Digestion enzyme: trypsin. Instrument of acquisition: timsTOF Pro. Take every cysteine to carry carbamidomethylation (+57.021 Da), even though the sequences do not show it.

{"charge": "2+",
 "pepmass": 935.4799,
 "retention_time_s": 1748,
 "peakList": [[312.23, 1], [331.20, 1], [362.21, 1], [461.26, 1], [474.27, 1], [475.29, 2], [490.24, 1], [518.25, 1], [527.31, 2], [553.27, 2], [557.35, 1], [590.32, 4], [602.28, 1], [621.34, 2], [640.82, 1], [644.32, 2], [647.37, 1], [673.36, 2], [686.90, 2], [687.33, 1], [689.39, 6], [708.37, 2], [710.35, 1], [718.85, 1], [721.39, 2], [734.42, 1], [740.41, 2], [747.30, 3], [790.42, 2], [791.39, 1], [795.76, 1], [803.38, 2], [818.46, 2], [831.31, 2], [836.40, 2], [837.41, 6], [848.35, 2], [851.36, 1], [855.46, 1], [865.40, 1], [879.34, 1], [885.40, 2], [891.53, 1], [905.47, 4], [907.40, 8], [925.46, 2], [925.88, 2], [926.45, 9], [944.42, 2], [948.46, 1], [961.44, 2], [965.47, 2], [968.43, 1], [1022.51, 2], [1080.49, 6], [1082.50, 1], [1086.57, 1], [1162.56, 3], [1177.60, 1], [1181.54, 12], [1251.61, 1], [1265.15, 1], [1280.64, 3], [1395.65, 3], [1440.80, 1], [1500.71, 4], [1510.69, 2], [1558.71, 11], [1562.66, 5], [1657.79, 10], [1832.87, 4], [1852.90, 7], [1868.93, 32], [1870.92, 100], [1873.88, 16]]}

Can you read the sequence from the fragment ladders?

The precursor at m/z 935.4799 with charge 2+ has a neutral mass of 1868.945 Da.

y ions, from the C-terminus, starting at water plus a proton (19.018):
y? 474.27: +455.25 = an unassigned stretch
y? 621.34: +147.07 = F
y? 708.37: +87.03 = S
y? 837.41: +129.04 = E
y? 965.47: +128.06 = Q
y? 1080.49: +115.02 = D
y? 1181.54: +101.05 = T
y? 1395.65: +214.11 = a gap consistent with D + V
y? 1558.71: +163.06 = Y
y? 1657.79: +99.08 = V
MH+ minus the last y ion: 212.16 = a gap consistent with L/I + V

The b-ion series, read from the N-terminus, with a start of 1.007 (one proton):
b? 312.23: +311.22 = an unassigned stretch
b? 475.29: +163.06 = Y
b? 590.32: +115.03 = D
b? 689.39: +99.07 = V
b? 905.47: +216.08 = a gap consistent with D + T, or E + S
b? 1162.56: +257.09 = a gap consistent with C(+57.02) + P, or E + Q
b? 1510.69: +348.13 = an unassigned stretch
From the last b ion to the whole peptide (MH+, less water): 341.25 = an unassigned stretch

Given the precursor mass, the b ion at 1510.69 and the y ion at 474.27 break bonds that are 114.00 apart: N

Partial sequence: [212.16]VYDVTDQESFN[341.25].

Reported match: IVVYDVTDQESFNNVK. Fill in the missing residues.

212.16: IV, 212.152 by calculation
341.25: NVK, 341.206 by calculation
Its calculated mass is 1868.916 Da, and the precursor gives 1868.945.

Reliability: 90%
Assignments:
474.27  y(4)
621.34  y(5)
708.37  y(6)
837.41  y(7)
965.47  y(8)
1080.49  y(9)
1181.54  y(10)
1280.64  y(11)
640.82  y(11)^2+
1395.65  y(12)
1558.71  y(13)
1657.79  y(14)
312.23  b(3)
475.29  b(4)
590.32  b(5)
689.39  b(6)
905.47  b(8)
1162.56  b(10)
1510.69  b(13)
948.46  y(8)-NH3
926.45  precursor-H2O^2+